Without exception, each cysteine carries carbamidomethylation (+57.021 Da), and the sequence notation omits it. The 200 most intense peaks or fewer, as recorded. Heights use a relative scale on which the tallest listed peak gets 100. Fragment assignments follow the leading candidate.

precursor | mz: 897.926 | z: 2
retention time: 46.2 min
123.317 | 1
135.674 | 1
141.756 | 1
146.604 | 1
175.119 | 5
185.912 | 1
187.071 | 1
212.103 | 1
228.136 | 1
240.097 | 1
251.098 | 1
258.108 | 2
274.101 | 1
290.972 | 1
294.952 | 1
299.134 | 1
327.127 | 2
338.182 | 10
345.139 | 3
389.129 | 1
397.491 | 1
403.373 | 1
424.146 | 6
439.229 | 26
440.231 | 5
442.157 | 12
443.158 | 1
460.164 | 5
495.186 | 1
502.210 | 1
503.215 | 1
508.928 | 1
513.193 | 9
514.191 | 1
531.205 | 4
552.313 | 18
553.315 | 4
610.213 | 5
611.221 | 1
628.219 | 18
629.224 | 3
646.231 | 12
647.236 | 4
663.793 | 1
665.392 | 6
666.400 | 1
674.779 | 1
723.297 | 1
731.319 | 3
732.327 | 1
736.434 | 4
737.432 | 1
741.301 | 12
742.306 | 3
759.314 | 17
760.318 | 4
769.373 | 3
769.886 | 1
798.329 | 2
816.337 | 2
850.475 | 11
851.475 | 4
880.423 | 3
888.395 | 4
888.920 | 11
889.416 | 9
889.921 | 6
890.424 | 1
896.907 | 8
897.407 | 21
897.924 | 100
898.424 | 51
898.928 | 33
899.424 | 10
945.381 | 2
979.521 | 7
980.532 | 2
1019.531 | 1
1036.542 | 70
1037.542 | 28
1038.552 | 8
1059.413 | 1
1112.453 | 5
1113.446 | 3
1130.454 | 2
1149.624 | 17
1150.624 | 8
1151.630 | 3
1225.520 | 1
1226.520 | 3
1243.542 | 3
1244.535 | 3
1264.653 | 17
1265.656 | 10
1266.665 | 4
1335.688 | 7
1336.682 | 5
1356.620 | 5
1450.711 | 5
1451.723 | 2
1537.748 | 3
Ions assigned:
m/z 175.119: y1
m/z 338.182: y2
m/z 439.229: y3
m/z 552.313: y4
m/z 665.392: y5
m/z 736.434: y6
m/z 850.475: y7
m/z 979.521: y8
m/z 1036.542: y9
m/z 1149.624: y10
m/z 1264.653: y11
m/z 1335.688: y12
m/z 1450.711: y13
m/z 1537.748: y14
m/z 769.373: y14++
m/z 187.071: b2
m/z 258.108: b3
m/z 345.139: b4
m/z 460.164: b5
m/z 531.205: b6
m/z 646.231: b7
m/z 759.314: b8
m/z 816.337: b9
m/z 945.381: b10
m/z 1059.413: b11
m/z 1130.454: b12
m/z 1243.542: b13
m/z 1356.620: b14
m/z 240.097: b3-H2O
m/z 327.127: b4-H2O
m/z 442.157: b5-H2O
m/z 513.193: b6-H2O
m/z 628.219: b7-H2O
m/z 741.301: b8-H2O
m/z 798.329: b9-H2O
m/z 1112.453: b12-H2O
m/z 1225.520: b13-H2O
m/z 1226.520: b13-NH3
m/z 731.319: a8
m/z 888.920: precursor-H2O++
m/z 897.924: precursor++
m/z 274.101: int ASD
m/z 389.129: int SDAD
m/z 440.231: y3 isotope
m/z 443.158: b5-H2O isotope
m/z 553.315: y4 isotope
m/z 629.224: b7-H2O isotope
m/z 647.236: b7 isotope
m/z 666.400: y5 isotope
m/z 732.327: a8 isotope
m/z 737.432: y6 isotope
m/z 742.306: b8-H2O isotope
m/z 760.318: b8 isotope
m/z 851.475: y7 isotope
m/z 889.416: precursor-H2O++ isotope
m/z 889.921: precursor-H2O++ 2nd isotope
m/z 890.424: precursor-H2O++ 3rd isotope
m/z 898.424: precursor++ isotope
m/z 898.928: precursor++ 2nd isotope
m/z 899.424: precursor++ 3rd isotope
m/z 980.532: y8 isotope
m/z 1037.542: y9 isotope
m/z 1038.552: y9 2nd isotope
m/z 1150.624: y10 isotope
m/z 1151.630: y10 2nd isotope
m/z 1244.535: b13 isotope
m/z 1265.656: y11 isotope
m/z 1266.665: y11 2nd isotope
m/z 1336.682: y12 isotope
m/z 1451.723: y13 isotope
Shortlist:
* EGASDADIGENALLTYR - high, 99%
Mods: none
Monoisotopic mass: 1793.8432 Da
Explained intensity: 91%
Bonds covered: 15 of 16
Observed mass: 1793.837 Da

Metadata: The sample material stems from Homo sapiens. Fragmented using HCD.